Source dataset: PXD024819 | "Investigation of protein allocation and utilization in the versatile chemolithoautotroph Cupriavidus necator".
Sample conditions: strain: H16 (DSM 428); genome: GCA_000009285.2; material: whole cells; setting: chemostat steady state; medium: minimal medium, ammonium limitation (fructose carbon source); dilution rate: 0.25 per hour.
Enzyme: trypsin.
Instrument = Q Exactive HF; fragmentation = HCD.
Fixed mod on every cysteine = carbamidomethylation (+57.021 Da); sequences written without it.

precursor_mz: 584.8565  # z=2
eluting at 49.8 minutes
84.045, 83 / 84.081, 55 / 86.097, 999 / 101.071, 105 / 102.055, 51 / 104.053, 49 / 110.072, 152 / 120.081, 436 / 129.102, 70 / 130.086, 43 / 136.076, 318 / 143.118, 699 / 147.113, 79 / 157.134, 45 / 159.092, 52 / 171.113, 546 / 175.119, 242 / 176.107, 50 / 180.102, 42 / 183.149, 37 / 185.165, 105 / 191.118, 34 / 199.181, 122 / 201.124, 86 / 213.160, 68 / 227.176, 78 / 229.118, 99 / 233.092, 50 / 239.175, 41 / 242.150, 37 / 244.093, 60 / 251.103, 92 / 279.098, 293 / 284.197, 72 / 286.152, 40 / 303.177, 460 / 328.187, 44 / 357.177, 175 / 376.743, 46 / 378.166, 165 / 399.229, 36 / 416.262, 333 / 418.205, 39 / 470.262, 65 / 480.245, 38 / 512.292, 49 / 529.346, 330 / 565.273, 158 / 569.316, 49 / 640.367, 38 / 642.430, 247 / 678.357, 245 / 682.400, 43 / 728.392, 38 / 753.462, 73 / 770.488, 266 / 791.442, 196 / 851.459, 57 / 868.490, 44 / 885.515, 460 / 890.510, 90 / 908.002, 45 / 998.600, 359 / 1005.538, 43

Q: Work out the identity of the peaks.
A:
y1 +R: 175.119
y2 +Q: 303.177
y3 +L: 416.262
y4 +I: 529.346
y5 +L: 642.430
y6 +Q: 770.488
y7 +D: 885.515
y8 +L: 998.600
b2 +AV: 171.113
b3 +L: 284.197
b6 +DQL: 640.367
y2-NH3: 286.152
y7-NH3: 868.490
a2: 143.118
int(VL-CO): 185.165
int(LI-CO): 199.181
int(LD-CO): 201.124
int(VL): 213.160
int(LI): 227.176
int(LD): 229.118
int(QL): 242.150
int(DQ): 244.093
int(VLD): 328.187
int(LDQ): 357.177
int(LDQL): 470.262
immonium Q-NH3: 84.045
immonium L/I: 86.097
immonium Q: 101.071

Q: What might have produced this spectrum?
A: AVLDQLILQR - 0.99

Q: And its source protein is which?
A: Periplasmic chaperone PpiD (H16_A1499, Q0KBJ0), residues 87 to 96.